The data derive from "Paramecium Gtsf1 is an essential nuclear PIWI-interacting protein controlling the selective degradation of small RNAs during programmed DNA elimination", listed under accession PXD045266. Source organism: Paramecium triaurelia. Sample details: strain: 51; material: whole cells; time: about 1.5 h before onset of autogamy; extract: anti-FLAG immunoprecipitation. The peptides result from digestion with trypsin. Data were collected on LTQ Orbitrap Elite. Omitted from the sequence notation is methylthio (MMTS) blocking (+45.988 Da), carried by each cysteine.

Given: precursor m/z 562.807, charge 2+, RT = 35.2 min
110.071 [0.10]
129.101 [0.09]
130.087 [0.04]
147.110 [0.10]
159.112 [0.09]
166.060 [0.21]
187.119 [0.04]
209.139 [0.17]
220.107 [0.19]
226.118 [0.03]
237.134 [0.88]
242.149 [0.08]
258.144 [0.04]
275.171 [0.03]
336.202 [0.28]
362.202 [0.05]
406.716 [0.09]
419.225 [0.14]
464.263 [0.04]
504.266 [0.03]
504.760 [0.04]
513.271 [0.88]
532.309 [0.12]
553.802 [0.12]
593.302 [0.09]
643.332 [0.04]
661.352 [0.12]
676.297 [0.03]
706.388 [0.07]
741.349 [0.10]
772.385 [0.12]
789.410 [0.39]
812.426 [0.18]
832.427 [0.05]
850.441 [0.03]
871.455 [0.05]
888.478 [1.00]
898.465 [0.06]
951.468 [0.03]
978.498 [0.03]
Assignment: VHVQEIGSQK
Confidence in the match: 99%
Formula: C48H81N15O16
Calculated mass: 1123.5986 Da
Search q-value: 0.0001
Observed mass: 1123.599 Da
What each peak is: 888.478 = y8, 513.271 = y9++, 237.134 = b2, 789.410 = y7, 336.202 = b3, 209.139 = a2, 419.225 = y4, 772.385 = y7-NH3, 661.352 = y6, 553.802 = prec-H2O++, 532.309 = y5, 110.071 = imm. H, 129.101 = y1-H2O, 593.302 = b5, 706.388 = b6, 362.202 = y3, 871.455 = y8-NH3, 832.427 = b8-H2O, 464.263 = b4, 130.087 = y1-NH3, 504.760 = y9-NH3++, 258.144 = y2-NH3, 275.171 = y2, 850.441 = b8, 978.498 = b9, 504.266 = y9-H2O++